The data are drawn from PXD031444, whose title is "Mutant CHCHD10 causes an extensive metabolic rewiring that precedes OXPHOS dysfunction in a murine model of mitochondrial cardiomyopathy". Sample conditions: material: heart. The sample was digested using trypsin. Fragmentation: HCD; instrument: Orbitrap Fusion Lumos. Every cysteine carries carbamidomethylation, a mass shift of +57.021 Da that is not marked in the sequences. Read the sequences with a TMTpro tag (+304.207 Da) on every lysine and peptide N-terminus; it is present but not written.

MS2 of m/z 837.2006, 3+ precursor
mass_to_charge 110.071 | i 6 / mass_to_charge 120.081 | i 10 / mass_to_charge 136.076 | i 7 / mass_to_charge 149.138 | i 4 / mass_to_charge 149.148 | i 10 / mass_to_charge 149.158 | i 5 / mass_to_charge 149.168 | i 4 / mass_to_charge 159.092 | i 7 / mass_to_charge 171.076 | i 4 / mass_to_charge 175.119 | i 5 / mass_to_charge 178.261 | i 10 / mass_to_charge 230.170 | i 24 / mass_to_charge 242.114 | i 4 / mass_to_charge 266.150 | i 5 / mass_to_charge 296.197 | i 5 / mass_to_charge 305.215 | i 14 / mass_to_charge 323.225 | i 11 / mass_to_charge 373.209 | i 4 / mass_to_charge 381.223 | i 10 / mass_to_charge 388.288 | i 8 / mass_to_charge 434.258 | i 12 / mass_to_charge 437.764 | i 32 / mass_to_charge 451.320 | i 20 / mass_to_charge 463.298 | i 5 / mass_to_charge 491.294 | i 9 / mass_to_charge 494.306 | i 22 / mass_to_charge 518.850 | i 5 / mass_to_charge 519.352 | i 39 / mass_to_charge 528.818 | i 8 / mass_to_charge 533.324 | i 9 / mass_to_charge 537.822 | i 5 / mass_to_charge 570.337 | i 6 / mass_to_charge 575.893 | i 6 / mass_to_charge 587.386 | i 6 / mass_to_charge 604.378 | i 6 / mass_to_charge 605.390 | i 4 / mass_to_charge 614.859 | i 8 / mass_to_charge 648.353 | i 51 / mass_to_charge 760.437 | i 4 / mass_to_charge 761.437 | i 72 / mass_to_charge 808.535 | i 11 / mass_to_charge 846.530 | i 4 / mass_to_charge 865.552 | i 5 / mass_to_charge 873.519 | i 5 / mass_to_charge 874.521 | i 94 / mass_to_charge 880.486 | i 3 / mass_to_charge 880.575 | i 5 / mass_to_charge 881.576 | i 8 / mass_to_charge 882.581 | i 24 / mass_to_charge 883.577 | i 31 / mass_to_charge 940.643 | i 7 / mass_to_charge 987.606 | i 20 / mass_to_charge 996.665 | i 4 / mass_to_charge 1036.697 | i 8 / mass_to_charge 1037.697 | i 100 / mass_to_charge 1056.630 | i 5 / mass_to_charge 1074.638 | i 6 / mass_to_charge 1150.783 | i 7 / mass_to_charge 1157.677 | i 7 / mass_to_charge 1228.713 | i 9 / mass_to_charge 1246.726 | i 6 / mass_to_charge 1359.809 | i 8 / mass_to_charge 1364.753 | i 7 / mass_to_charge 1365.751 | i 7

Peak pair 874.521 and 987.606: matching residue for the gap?
Gap 113.085: leucine or isoleucine (L/I), residue mass 113.084.

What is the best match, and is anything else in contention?
EVDILISTALIPGKK, 0.99

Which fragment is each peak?
| m/z | ion |
|---|---|
| 451.320 | y1 |
| 940.643 | y3 |
| 1037.697 | y4 |
| 519.352 | y4^2+ |
| 1150.783 | y5 |
| 575.893 | y5^2+ |
| 434.258 | b1 |
| 533.324 | b2 |
| 648.353 | b3 |
| 761.437 | b4 |
| 874.521 | b5 |
| 987.606 | b6 |
| 1074.638 | b7 |
| 1246.726 | b9 |
| 1359.809 | b10 |
| 1056.630 | b7-H2O |
| 1157.677 | b8-H2O |
| 1228.713 | b9-H2O |
| 846.530 | a5 |
| 373.209 | internal-ISTA |
| 587.386 | internal-PGK |
| 305.215 | intact tag |

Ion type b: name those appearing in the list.
b1, b2, b3, b4, b5, b6, b7, b9 and b10.

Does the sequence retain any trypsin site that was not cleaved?
1 skipped, after K14.

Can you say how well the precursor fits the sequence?
The calculated m/z equals 837.1977; accordingly, the error equals +3.5 ppm.

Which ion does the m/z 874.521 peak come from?
That's b5 at m/z 874.521, in other words the first 5 residues (EVDIL), charge 1+.